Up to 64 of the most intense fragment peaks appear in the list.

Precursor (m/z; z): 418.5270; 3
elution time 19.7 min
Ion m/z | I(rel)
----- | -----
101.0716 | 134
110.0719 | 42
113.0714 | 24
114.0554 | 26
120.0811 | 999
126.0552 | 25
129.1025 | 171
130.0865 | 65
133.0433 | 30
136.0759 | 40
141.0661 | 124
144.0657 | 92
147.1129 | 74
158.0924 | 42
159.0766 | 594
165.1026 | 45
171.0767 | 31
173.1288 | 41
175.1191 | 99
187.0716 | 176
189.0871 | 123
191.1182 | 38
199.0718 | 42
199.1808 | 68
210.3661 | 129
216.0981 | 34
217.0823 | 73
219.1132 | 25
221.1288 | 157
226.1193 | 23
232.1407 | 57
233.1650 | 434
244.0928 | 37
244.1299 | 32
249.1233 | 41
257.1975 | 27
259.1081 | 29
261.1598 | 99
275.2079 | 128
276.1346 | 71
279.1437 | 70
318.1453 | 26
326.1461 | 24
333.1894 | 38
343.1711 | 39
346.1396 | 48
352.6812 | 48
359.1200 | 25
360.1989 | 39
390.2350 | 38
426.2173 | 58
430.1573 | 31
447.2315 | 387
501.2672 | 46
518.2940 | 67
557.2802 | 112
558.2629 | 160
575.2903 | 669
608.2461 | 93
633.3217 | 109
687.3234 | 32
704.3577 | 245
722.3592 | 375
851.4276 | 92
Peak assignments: 147.1129 y1 | 275.2079 y2 | 390.2350 y3 | 518.2940 y4 | 633.3217 y5 | 704.3577 y6 | 352.6812 y6++ | 851.4276 y7 | 426.2173 y7++ | 187.0716 b2 | 129.1025 y1-H2O | 130.0865 y1-NH3 | 257.1975 y2-H2O | 501.2672 y4-NH3 | 159.0766 a2 | 359.1200 int. DQD | 430.1573 int. ADQD | 101.0716 immonium Q | 120.0811 immonium F
Rank 1: DADTFADQDKK
Probability correct: 0.99
Modifications: none
Molecular formula: C52H80N14O22
Precursor mass error: +1.6 ppm
Matched intensity: 42%

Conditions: Material from Macrostomum lignano was analysed. The sample: strain: DV1; material: tail tissue; extract: deglycosylated. Protease: trypsin. The mass spectrometer used was Q Exactive, with HCD as the fragmentation method.